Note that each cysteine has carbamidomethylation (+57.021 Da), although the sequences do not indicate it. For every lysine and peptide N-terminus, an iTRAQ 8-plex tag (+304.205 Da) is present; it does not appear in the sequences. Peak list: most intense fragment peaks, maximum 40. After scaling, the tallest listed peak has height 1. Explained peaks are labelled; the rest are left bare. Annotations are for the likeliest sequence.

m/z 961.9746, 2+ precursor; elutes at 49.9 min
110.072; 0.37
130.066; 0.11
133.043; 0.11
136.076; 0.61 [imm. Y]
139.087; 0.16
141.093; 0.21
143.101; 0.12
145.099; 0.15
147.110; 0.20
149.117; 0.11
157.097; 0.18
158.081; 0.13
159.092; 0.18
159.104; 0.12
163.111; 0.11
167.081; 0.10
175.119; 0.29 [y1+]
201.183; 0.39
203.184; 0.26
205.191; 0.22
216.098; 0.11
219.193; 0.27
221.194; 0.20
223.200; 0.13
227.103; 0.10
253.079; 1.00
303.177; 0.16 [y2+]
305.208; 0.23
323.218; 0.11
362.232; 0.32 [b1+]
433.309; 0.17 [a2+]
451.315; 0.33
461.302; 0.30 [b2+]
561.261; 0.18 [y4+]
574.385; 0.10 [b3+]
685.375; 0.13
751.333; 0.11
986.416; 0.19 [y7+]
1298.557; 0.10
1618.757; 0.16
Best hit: GVITFDFYDEEQR, probability 0.99
Elemental formula: C80[13C]7H127N20[15N]O28
Monoisotopic mass: 1921.9365 Da
Precursor error: -0.9 ppm
Bonds covered: 7 of 12
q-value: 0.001
Protein: Uncharacterized protein (C7M84_024077, A0A423U223)
Protein positions: 111-123
Organism: Penaeus vannamei
Residues the ladder does not order: T4-D6, F7-D9

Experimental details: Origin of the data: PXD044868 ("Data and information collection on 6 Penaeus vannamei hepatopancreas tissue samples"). The sample derives from Penaeus vannamei. The sample was digested using trypsin. Acquisition was done on Q Exactive HF.